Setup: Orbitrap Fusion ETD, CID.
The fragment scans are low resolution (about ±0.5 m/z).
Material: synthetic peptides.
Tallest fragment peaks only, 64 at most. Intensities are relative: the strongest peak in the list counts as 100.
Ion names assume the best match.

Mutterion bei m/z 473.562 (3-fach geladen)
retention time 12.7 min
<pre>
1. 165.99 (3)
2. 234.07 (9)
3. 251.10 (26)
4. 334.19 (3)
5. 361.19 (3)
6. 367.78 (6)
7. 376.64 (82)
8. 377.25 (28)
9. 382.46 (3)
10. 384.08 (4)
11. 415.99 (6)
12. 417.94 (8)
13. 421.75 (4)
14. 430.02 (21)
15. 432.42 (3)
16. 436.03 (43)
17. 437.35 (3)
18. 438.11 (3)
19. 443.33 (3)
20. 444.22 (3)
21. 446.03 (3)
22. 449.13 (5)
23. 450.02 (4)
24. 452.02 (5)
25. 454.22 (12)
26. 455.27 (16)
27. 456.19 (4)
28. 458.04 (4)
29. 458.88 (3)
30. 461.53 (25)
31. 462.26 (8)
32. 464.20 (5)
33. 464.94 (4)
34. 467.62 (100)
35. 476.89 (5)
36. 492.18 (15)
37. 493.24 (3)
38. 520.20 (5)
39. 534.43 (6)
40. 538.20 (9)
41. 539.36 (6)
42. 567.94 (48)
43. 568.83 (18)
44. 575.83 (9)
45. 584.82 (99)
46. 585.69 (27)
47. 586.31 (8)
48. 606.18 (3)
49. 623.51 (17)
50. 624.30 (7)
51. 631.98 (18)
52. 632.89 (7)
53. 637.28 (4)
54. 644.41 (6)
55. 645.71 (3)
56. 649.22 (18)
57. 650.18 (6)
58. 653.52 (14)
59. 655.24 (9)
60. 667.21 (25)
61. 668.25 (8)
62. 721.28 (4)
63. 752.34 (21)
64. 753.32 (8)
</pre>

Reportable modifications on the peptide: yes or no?
Yes, it is modified: carbamidomethylation on C10.

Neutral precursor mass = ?
Using (m/z − 1.00728) × 3, the mass is 1417.664 Da.

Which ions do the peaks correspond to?
492.18 is y4, 655.24 is y5 +Y, 752.34 is y6 +P, 376.64 is y6++, 584.82 is y10++, 653.52 is y11++ +H, 436.03 is y11+++, 251.10 is b2 +IH, 538.20 is b5 +TDA, 667.21 is b6 +E, 464.20 is b8++ +PY, 575.83 is y10-H2O++, 449.13 is b4-H2O, 520.20 is b5-H2O, 649.22 is b6-H2O, 455.27 is b8-H2O++, 234.07 is b4++ or b2-NH3, 467.62 is prec-H2O+++, 493.24 is y4 isotope, 650.18 is b6-H2O isotope, 668.25 is b6 isotope, 753.32 is y6 isotope

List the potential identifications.
IHTDAEPYGC[Carbamidomethyl]KK, probability 0.99

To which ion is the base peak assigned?
The ion observed at m/z 467.62 is prec-H2O+++. It represents the whole peptide after loss of water.

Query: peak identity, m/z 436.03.
m/z 436.03 is labelled y11+++, which refers to the last 11 residues (HTDAEPYGCKK), charge 3+.

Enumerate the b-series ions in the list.
b2, b5, b6 and b8.

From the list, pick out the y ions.
y4, y5, y6, y10 and y11.